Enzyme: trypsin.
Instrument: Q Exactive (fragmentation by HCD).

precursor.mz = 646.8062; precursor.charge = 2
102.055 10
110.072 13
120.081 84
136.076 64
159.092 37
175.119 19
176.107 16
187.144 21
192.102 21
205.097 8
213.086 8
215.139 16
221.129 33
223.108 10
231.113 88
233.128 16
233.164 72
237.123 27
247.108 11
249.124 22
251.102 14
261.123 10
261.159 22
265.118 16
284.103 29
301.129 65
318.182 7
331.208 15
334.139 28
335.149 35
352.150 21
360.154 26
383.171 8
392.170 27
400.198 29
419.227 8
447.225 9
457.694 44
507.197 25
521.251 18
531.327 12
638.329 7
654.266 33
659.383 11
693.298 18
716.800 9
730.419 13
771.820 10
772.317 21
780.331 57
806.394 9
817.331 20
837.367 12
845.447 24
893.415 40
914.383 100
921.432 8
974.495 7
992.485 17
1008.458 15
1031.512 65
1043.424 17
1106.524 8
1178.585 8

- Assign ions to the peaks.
  y1	175.119
y2	335.149
y6	693.298
y7	780.331
y8	893.415
y9	992.485
y10	1106.524
b2	301.129
b3	400.198
b2-NH3	284.103
b3-NH3	383.171
immonium W	159.092

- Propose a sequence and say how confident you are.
  WNVISGSVDC(cam)R
Estimated probability: 99%
Alternative assignments: none
Probable second peptide in the scan: FTEPYFDC(cam)GR [z=2] - b2 249.124, y3 392.170, y4 507.197, y5 654.266, y6 817.331, y7 914.383, y8 1043.424